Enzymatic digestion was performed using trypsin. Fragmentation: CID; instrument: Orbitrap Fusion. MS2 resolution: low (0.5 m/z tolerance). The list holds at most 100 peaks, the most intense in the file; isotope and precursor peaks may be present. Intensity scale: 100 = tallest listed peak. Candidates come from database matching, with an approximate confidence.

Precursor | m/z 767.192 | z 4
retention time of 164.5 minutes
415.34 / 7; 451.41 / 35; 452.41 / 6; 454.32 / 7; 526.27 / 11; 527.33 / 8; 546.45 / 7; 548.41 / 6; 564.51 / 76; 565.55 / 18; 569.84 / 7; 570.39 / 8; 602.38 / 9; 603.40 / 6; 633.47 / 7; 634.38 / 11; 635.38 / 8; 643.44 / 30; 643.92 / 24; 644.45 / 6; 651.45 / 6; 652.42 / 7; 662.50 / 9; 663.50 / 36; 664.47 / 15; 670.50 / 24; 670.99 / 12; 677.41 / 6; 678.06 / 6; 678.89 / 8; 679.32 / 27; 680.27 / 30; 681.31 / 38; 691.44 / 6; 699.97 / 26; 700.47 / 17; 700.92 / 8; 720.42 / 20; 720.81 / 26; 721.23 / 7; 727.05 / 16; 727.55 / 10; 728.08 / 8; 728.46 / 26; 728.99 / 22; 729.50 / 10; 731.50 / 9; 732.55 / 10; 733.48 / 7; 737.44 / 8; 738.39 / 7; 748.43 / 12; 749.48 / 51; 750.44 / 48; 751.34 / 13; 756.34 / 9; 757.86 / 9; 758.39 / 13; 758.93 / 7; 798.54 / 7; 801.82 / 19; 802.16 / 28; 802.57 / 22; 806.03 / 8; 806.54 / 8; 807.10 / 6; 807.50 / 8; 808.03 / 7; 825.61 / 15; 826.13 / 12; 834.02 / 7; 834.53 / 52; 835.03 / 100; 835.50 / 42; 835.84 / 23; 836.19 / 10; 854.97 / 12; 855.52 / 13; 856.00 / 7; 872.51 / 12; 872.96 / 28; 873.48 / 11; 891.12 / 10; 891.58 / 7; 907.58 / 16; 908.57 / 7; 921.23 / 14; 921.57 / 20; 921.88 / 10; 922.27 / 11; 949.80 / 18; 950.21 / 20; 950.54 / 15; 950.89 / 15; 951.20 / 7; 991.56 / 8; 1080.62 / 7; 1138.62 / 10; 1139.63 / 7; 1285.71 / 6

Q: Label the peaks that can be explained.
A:
y1	451.41
y1 iso1	452.41
y5++	454.32
y2-H2O	546.45
y2	564.51
y2 iso1	565.55
y3	663.50
y3 iso1	664.47
b9++	699.97
b10++	728.46
y9++	806.03
y10++	834.53
y11++	891.12
y5	907.58
y5 iso1	908.57
b6	991.56
b7	1138.62
b7 iso1	1139.63
b8	1285.71

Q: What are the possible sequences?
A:
- (+304.21)-ESEIIDFFLGASLK(+304.21)DEVLK(+304.21) [almost certain, 99%]

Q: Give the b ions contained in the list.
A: b6, b7, b8, b9 and b10.

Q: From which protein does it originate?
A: Small ribosomal subunit protein uS5 (Rps2, P27952), residues 90 to 108 (other genes whose proteins hold it: 10).

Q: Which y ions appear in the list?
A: y1, y2, y3, y5, y9, y10 and y11.

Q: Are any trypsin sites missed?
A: Yes; the enzyme missed 1, after K14.